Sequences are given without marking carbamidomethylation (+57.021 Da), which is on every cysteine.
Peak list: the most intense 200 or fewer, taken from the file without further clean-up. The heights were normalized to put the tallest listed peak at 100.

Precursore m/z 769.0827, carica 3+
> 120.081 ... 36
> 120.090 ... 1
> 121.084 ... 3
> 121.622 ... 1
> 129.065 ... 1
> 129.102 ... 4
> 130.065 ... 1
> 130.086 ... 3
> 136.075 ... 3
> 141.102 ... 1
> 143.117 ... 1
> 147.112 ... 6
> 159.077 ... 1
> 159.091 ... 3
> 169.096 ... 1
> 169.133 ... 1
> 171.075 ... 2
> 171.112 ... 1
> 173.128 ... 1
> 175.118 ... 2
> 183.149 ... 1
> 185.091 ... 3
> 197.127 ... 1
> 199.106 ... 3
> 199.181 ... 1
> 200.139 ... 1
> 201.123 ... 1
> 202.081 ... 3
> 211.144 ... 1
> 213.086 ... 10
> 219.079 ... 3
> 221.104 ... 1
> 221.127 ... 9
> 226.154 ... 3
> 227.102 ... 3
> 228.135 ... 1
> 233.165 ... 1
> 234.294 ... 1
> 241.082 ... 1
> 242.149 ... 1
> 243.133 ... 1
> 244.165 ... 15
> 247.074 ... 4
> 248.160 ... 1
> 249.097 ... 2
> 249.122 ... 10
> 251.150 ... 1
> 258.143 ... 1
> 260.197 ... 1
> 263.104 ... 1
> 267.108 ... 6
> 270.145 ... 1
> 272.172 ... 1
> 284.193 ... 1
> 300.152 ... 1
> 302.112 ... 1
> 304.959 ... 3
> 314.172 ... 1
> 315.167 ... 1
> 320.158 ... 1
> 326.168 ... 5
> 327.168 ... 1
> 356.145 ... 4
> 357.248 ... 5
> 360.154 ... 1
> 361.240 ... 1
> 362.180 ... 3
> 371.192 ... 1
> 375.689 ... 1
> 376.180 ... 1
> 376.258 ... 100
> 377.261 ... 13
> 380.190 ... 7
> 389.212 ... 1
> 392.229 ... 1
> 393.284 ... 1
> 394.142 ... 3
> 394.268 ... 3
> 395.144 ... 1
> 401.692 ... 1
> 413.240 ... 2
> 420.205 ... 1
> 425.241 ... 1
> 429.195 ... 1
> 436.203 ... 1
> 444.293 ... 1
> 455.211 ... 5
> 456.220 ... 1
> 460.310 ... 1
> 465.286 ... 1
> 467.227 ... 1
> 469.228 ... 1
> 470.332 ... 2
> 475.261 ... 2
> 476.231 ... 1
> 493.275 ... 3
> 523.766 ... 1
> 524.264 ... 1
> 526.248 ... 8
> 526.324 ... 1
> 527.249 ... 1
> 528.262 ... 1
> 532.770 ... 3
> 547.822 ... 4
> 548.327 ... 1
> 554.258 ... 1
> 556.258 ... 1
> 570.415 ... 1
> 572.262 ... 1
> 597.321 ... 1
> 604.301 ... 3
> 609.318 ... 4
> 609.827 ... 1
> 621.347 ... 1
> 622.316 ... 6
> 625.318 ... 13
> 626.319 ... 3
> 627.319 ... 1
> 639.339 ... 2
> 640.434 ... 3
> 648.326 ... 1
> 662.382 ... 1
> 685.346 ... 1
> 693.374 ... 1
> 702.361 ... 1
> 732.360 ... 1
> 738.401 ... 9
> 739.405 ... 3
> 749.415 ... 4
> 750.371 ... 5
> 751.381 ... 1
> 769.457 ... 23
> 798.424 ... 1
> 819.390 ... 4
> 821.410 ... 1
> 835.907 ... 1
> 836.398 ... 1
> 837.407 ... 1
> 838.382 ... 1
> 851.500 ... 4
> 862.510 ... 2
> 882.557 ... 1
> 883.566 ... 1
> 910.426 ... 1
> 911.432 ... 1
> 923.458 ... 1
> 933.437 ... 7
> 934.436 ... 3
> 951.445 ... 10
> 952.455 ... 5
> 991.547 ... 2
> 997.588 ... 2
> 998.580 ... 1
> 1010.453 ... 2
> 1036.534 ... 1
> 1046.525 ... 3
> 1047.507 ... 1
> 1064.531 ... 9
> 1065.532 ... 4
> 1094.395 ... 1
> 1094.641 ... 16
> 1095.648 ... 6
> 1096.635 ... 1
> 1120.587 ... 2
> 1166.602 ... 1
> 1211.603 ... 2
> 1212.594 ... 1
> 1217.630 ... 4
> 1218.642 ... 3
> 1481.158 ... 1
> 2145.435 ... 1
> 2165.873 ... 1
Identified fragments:
immonium F 120.081
immonium F M+1 121.084
y1-H2O 129.102
y1-NH3 130.086
y1 147.112
y2-H2O 226.154
y2 244.165
b2-H2O 249.097
b2 267.108
internal EAV 300.152
internal LEA 314.172
internal SNL 315.167
internal PDL 326.168
y3 357.248
internal FPD 360.154
b3-H2O 362.180
internal LEQ 371.192
b6 2+ 375.689
b3 380.190
internal LEAV 413.240
internal DLEA 429.195
internal PDLE 455.211
b8-H2O 2+ 467.227
y4 470.332
b4-H2O 475.261
b8 2+ 476.231
b4 493.275
b9-H2O 2+ 523.766
internal PDLEA 526.248
internal PDLEA M+1 527.249
b9 2+ 532.770
y10 2+ 547.822
y10 2+ M+1 548.327
b5-H2O 604.301
b5 622.316
internal PDLEAV 625.318
internal PDLEAV M+1 626.319
internal PDLEAV M+2 627.319
y6 640.434
b6-H2O 732.360
b6 750.371
b6 M+1 751.381
b7-H2O 819.390
b7 837.407
y8 882.557
y8 M+1 883.566
a8 923.458
b8-H2O 933.437
b8-H2O M+1 934.436
b8 951.445
b8 M+1 952.455
y9 997.588
a9 1036.534
b9-H2O 1046.525
b9-NH3 1047.507
b9 1064.531
b9 M+1 1065.532
y10 1094.641
y10 M+1 1095.648
b10 1211.603
Ranked matches:
  EHLLEQSNLFPDLEAVILPK: 99%
Chemical formula: C106H169N25O32 | Precursor error: -4.5 ppm | Explained intensity: 45% | Neutral mass: 2304.226 Da | Stretches of unproven order: E1-H2, L13-E14, A15-V16
Probably mixed in: TFAPEEISAMVLTK/2 at m/z 768.90, with y2 248.160, b2 249.122, b3 320.158, y3 361.240, y4 460.310, y7 749.415, y9 991.547, y10 1120.587

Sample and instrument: Sample from Mus musculus. The sample: material: male germ cells; fraction: fraction 3. The peptides result from digestion with trypsin. The mass spectrometer used was Q Exactive HF, with HCD as the fragmentation method.